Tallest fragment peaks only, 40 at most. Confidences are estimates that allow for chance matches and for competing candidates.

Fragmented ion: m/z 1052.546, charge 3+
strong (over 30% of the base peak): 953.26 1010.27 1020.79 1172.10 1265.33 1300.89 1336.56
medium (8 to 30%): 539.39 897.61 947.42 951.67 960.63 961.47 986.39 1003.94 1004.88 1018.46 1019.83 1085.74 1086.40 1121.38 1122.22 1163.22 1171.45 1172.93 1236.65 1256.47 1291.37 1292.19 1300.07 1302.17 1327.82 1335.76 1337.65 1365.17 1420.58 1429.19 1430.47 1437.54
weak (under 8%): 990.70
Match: EAVWAAWTALHYINSHEASPSRPLALHK (0.90)
Calculated monoisotopic mass: 3154.6101 Da; Intensity explained: 34%; Bonds covered: 8 of 27; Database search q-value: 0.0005; Measured neutral mass: 3154.616 Da; Order not fixed by the main ion series: E1-V3, W4-A5, A6-W7, L10-H11, Y12-E17, A18-S19, P20-K28
Peaks accounted for: 1172.10 y21++ | 953.26 y25+++ | 1429.19 y25++ | 1121.38 y20++ | 986.39 b9 | 1335.76 y24++ or b24-H2O++ | 1085.74 y19++ | 1018.46 y9 | 1300.07 y23++ | 1291.37 y23-H2O++ | 1236.65 b11 | 960.63 y17++ | 951.67 y17-H2O++ | 539.39 b5-H2O | 990.70 b17++

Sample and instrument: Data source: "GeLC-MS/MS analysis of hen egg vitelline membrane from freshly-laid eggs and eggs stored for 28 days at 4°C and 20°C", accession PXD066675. Species sampled: Gallus gallus. The protease used was trypsin. Measured on LTQ Orbitrap Velos. Fragment tolerance: 0.5 m/z.